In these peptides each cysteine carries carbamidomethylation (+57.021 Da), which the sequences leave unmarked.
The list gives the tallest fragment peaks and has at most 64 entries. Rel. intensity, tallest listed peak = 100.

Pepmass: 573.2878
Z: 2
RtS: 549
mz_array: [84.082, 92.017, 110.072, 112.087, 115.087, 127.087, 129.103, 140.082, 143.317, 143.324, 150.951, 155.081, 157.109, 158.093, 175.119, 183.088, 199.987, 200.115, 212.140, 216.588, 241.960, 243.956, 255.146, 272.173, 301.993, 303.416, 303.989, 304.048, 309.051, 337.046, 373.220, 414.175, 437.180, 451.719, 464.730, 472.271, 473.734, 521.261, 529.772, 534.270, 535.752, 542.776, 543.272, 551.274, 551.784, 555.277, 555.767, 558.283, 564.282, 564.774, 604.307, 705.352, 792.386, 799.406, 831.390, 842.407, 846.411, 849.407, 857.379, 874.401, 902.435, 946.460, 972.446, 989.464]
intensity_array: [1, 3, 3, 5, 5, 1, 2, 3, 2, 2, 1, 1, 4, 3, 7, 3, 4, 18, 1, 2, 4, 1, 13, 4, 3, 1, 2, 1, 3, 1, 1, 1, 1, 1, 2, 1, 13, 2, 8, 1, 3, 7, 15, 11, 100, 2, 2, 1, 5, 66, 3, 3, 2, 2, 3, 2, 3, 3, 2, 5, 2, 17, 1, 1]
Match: [+43.0058]-RPGSTGSSTPR (confidence 0.85)
Modifications: carbamylation on the N-terminus
Chemical formula: C44H76N18O18
Calculated monoisotopic mass: 1144.5585 Da
Precursor error: +2.2 ppm
Intensity explained: 46%
Backbone bonds with an ion: 8 of 10
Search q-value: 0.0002
Order not shown by the fragments: G6-S8
Explained peaks: Imm-R-NH3 at 112.087; PG-CO internal at 127.087; PG internal at 155.081; y1-H2O at 157.109; y1-NH3 at 158.093; y1 at 175.119; b1 at 200.115; y2-NH3 at 255.146; y2 at 272.173; y3 at 373.220; y10-H2O++ at 464.730; y10++ at 473.734; prec-H2O++ at 564.282; prec-NH3++ at 564.774; y6 at 604.307; y7 at 705.352; y8 at 792.386; y9-H2O at 831.390; a9 at 846.411; y9 at 849.407; b9-NH3 at 857.379; b9 at 874.401; y10 at 946.460

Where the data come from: Source organism: Candidatus Nitrospira inopinata. The proteins had been digested by trypsin. Data were collected with HCD fragmentation on Q Exactive HF.